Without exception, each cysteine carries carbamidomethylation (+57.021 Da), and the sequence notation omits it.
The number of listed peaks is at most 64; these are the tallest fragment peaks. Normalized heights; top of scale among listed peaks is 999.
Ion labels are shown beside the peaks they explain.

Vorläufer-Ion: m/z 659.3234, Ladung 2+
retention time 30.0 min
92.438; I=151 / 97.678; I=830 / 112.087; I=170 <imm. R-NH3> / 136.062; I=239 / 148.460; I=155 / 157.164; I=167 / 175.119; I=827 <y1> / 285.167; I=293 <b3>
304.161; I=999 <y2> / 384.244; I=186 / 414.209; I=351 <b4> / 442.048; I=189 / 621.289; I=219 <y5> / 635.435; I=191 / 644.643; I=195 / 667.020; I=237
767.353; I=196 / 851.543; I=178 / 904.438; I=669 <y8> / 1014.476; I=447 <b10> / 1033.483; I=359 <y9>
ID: GAREPSVTSEER
Assignment confidence: good
Not ruled out: none
PTMs: none | Calculated mass: 1316.6321 Da | Precursor mass error: +0.1 ppm | Explained intensity: 60% | Species: Leishmania tarentolae | Neutral mass: 1316.632 Da | Residues whose order the peaks leave open: G1-R3, P5-V7, T8-E10

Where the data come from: Species listed for the study: Leishmania tarentolae and Trypanosoma cruzi cruzi. Digest: trypsin. Setup: Q Exactive, HCD.